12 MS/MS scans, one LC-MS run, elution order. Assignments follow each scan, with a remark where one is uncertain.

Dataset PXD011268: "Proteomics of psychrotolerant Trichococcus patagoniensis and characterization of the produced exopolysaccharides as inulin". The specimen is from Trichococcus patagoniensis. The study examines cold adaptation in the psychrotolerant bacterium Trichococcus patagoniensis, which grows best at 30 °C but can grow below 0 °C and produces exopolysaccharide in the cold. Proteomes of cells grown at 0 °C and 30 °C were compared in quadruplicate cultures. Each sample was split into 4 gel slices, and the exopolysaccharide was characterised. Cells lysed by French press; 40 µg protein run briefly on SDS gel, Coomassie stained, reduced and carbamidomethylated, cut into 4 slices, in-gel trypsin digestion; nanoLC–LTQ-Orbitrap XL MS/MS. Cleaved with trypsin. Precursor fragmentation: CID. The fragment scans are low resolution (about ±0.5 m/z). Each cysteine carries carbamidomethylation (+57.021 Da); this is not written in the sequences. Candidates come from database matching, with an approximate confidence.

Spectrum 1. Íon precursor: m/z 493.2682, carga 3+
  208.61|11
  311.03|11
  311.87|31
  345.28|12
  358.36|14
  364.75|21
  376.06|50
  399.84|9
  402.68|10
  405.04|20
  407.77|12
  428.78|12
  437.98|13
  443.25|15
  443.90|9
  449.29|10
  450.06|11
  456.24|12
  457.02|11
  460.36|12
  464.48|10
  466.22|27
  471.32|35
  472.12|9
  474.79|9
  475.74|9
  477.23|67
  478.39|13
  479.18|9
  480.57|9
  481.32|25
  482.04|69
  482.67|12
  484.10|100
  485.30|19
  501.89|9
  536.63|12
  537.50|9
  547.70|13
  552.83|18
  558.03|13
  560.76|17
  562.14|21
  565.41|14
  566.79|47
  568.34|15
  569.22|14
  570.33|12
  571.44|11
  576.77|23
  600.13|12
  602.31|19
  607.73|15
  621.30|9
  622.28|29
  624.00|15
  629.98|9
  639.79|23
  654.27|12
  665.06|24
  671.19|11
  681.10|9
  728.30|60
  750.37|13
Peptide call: HVRNDKPAVDAQK 80%
Fragment assignments:
- b5^2, 311.87
- y7^2, 364.75
- b6^2, 376.06
- y8^2, 428.78
- b10^2, 566.79
- b11^2, 602.31
- y11^2, 621.30
- b5, 622.28
- y12^2, 671.19
- y7, 728.30
- b6, 750.37

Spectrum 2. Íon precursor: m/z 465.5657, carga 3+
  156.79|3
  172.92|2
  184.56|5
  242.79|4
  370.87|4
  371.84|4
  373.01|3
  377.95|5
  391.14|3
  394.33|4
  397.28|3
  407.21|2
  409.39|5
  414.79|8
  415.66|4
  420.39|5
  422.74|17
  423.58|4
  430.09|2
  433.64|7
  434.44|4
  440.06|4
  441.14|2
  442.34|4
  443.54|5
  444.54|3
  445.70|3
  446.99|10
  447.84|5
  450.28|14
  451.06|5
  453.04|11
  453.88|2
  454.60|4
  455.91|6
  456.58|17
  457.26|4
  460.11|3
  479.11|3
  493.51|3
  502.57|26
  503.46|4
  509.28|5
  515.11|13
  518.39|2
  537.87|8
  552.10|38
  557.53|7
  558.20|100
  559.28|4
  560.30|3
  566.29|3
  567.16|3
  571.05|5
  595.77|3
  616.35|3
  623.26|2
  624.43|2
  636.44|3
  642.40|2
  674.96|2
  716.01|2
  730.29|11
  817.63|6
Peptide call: no peptide assigned

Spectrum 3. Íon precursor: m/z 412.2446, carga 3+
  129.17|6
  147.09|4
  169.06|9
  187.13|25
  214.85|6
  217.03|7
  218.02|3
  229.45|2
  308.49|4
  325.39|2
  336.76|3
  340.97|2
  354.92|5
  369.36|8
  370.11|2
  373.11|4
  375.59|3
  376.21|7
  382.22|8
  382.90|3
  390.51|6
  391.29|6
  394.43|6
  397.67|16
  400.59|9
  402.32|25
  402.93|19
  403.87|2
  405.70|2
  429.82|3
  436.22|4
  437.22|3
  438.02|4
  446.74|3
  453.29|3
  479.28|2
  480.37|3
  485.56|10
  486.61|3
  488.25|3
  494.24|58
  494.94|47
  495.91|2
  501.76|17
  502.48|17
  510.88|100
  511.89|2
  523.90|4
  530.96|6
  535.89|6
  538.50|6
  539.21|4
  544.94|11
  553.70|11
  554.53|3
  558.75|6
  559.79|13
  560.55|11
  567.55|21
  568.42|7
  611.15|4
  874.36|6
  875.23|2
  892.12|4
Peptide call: TIKENGGKFLK 95%
Mods: none; Error: +3.1 ppm; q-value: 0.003; Taxon: Trichococcus patagoniensis; Order not shown by the fragments: N5-F9
Fragment assignments:
- y1, 147.09
- a2, 187.13
- y7^2, 382.22
- y8^2, 446.74
- b9^2, 488.25
- y9-18^2, 501.76
- y9^2, 510.88
- b10^2, 544.94
- y10^2, 567.55

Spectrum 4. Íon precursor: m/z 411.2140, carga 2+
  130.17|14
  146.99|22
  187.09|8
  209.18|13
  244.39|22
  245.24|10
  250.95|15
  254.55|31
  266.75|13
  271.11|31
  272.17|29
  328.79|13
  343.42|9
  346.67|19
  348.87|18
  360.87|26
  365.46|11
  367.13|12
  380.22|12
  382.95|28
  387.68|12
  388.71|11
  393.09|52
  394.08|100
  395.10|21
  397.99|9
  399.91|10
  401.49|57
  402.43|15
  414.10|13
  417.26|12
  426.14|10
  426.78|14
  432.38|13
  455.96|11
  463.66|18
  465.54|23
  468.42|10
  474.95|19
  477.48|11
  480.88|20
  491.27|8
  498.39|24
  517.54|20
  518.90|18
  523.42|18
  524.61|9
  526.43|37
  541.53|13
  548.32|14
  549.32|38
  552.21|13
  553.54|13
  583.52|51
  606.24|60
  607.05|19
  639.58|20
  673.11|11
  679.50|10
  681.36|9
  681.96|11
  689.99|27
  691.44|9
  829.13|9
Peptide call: unknown

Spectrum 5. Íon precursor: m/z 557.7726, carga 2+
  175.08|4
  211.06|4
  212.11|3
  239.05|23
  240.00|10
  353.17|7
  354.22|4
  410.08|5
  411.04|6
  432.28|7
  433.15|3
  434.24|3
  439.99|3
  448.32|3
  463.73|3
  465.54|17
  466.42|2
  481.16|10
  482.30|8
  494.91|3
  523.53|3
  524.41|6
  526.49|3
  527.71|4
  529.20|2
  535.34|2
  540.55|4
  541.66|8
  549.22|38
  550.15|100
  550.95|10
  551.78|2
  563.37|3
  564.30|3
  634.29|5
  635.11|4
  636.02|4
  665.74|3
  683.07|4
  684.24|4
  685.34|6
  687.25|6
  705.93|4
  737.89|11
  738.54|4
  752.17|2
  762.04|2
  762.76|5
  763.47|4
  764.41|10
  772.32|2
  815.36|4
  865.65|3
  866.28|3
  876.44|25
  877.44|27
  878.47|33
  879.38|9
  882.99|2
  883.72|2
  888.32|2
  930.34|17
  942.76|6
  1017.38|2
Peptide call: no reliable match

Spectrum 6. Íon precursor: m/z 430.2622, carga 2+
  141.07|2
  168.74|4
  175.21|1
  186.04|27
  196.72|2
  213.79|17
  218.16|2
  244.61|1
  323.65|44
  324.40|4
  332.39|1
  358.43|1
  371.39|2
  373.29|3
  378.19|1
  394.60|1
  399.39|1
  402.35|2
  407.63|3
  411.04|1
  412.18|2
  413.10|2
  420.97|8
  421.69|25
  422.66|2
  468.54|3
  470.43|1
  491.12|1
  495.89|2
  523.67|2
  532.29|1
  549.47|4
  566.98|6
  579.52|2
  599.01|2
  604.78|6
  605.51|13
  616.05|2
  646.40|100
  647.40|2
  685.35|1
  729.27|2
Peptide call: NVPFKVR 85%
Mods: none; Error: +2.6 ppm; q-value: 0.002; Taxon: Trichococcus patagoniensis; Order not shown by the fragments: K5-R7
Fragment assignments:
- a2, 186.04
- y5^2, 323.65
- y6^2, 373.29
- y3, 402.35
- y4, 549.47
- y5, 646.40
- y5 iso1, 647.40

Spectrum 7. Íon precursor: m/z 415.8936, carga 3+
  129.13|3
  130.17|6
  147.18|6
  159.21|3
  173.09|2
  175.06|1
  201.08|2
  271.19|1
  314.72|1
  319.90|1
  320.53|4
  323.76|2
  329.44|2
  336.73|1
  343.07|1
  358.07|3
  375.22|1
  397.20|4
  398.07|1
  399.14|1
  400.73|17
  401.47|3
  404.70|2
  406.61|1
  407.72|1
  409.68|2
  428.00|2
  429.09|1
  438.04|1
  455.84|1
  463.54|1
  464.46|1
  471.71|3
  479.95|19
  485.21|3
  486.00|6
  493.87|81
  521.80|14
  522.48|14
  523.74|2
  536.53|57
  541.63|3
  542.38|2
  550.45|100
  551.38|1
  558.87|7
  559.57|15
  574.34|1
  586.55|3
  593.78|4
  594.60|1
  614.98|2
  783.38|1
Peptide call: RRNNMQWIK 80%
Fragment assignments:
- y1-17, 130.17
- y1, 147.18
- W immonium, 159.21
- b6^2, 400.73
- b7^2, 493.87
- b8^2, 550.45

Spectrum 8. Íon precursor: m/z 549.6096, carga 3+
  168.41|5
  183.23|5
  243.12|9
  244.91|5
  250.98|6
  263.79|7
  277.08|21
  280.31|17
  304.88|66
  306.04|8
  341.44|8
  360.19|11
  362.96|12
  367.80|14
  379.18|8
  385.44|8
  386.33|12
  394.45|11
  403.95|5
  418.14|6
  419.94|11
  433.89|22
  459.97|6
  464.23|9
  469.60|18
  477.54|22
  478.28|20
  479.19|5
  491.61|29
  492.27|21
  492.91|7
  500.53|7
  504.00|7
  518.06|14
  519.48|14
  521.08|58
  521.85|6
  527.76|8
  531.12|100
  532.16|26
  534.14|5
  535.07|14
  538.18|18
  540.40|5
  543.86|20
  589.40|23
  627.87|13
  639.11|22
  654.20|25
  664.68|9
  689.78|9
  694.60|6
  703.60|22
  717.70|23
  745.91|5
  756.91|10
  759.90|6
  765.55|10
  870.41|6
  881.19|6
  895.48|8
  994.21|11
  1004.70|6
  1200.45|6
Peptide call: no reliable match

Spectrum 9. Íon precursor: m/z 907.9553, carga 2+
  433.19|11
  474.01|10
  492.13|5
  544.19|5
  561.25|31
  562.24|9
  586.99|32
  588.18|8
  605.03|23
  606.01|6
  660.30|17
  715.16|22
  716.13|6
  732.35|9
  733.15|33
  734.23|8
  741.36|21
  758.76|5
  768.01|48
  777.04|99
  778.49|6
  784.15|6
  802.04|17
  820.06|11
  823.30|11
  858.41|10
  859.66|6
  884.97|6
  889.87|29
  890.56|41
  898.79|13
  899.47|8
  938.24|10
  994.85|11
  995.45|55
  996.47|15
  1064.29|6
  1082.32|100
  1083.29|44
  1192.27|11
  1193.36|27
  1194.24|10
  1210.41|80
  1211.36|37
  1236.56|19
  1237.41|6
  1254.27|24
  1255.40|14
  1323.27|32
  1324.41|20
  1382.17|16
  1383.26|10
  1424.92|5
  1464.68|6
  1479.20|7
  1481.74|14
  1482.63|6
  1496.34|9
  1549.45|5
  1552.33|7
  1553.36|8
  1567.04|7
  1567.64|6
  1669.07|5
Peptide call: not identified

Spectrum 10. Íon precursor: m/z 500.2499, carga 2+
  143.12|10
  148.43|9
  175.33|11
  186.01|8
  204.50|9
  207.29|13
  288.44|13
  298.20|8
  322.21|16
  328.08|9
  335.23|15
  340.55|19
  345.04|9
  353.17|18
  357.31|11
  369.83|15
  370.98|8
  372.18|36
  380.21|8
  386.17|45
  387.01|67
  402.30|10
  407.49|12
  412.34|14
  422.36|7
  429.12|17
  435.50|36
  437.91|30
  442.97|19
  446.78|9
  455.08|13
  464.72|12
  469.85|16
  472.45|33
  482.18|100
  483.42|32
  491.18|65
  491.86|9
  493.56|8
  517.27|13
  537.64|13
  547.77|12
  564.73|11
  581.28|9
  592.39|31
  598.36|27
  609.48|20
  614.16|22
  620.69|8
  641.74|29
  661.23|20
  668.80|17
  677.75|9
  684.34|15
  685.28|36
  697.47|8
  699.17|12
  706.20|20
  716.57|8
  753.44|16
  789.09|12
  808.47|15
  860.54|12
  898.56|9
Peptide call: ANESYIFR 95%
Mods: none; Error: +3.1 ppm; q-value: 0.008; Taxon: Trichococcus patagoniensis; Order not shown by the fragments: none
Fragment assignments:
- y1, 175.33
- b2, 186.01
- b3-17, 298.20
- y2, 322.21
- b4, 402.30
- y3, 435.50
- y7^2, 464.72
- parent-18^2, 491.18
- y4-17, 581.28
- y4, 598.36
- b6-17, 661.23
- y5, 685.28

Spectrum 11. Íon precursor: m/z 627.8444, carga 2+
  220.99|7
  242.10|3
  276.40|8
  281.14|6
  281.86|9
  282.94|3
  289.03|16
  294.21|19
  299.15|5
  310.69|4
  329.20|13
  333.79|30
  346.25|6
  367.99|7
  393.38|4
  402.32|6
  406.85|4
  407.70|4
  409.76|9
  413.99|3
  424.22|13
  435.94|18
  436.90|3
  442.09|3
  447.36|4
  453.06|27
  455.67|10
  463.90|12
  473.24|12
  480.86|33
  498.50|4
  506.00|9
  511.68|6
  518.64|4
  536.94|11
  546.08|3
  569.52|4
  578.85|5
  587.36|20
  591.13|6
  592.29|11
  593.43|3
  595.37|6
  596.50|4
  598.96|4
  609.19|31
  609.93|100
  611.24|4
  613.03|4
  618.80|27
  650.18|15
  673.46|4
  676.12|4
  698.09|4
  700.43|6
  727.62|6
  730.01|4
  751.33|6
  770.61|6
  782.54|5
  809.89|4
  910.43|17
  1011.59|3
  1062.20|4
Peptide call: ENTPLLNANIR 95%
Mods: none; Error: +1.2 ppm; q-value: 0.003; Taxon: Trichococcus patagoniensis; Order not shown by the fragments: E1-N2, N9-R11
Fragment assignments:
- y5^2, 294.21
- y3, 402.32
- b4-18, 424.22
- b4, 442.09
- y8^2, 455.67
- y4, 473.24
- y5, 587.36
- parent-18^2, 618.80
- b6-18, 650.18
- y6, 700.43
- b7, 782.54
- y8, 910.43
- y9, 1011.59

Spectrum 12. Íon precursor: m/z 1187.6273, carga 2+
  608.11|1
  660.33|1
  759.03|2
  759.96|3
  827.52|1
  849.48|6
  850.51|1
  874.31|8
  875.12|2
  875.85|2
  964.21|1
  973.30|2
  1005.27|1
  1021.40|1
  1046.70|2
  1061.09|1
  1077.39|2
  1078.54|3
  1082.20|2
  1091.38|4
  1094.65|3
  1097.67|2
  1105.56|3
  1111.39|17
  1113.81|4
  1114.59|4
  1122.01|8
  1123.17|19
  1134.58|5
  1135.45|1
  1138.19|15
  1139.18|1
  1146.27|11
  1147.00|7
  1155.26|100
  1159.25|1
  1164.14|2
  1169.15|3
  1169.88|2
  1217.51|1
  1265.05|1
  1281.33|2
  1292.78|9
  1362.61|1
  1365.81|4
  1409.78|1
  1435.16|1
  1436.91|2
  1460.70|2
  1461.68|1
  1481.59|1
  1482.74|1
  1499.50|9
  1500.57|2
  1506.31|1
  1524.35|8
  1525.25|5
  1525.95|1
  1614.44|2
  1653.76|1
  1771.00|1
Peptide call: none found